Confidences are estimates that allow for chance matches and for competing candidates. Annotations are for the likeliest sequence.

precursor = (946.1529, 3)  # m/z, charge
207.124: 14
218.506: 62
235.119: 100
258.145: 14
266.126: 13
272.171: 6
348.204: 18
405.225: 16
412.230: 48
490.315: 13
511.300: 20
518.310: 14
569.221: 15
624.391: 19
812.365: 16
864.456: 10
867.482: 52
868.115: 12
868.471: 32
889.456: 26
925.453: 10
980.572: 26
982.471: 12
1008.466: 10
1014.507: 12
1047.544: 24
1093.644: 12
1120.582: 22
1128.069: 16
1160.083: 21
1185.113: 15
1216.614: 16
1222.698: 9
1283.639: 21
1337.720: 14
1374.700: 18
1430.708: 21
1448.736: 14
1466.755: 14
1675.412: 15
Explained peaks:
412.230 y3
511.300 y4
624.391 y5
867.482 y7
980.572 y8
1093.644 y9
1222.698 y10
1337.720 y11
1466.755 y12
1160.083 y19^2
1216.614 y20^2
889.456 y22^3
405.225 b4
518.310 b5
982.471 b9
258.145 y2-NH3
1448.736 y12-H2O
1128.069 y19-CH4SO^2
490.315 a5
348.204 internal IPH
Best hit: GIPHIYEGDLM(+15.99)KEDELLGWLVHQK
Confidence: near certain
Modified residues: oxidation on M11
Elemental formula: C129H198N32O38S
Error: +3.6 ppm
Matched intensity: 47%
Bonds covered: 13 of 23
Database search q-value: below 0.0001
Source protein: Hulk, isoform F (hlk, E1JGY6)
Location: 565-588
Measured neutral mass: 2835.437 Da

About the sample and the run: Organism: Drosophila melanogaster. Recorded for this sample: material: flight muscle. enzyme=trypsin. Tandem mass spectra were obtained on Q Exactive HF by means of HCD fragmentation.